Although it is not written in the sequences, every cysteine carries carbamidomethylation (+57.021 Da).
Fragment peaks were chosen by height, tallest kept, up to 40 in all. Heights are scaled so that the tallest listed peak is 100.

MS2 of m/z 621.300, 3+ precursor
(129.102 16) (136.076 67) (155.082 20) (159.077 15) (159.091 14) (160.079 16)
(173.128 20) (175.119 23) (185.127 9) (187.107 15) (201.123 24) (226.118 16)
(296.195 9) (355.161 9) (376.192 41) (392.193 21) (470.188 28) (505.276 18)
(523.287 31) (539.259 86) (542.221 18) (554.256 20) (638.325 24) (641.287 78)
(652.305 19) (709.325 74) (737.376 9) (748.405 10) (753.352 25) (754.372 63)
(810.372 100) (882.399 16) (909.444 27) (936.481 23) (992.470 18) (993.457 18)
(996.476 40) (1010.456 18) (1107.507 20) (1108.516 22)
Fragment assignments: 175.12 y1 +R; 376.19 y4 +GGS; 539.26 y5 +Y; 638.33 y6 +V; 753.35 y7 +D; 882.40 y8 +E; 1010.46 y10 +GA; 1107.51 y11 +P; 554.26 y11++; 909.44 b10; 155.08 internal-PG; 159.08 internal-GT; 226.12 internal-PGA; 355.16 internal-PGAE; 470.19 internal-PGAED; 523.29 internal-PPGGTL; 136.08 Imm-Y; 1108.52 y11 M+1
Rank 1: MTPPGGTLPGAEDVYGGSR
Est. probability: 99%
Monoisotopic mass: 1860.8676 Da | Cleavages seen: 9 of 18 | Observed mass: 1860.878 Da | Stretches of unproven order: M1-L8, G16-S18

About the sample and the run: Sample source (organism): Homo sapiens. Experimental condition: material: cultured cells; fraction: HILIC fraction 11. Proteolysis: trypsin. The fragments were produced by HCD.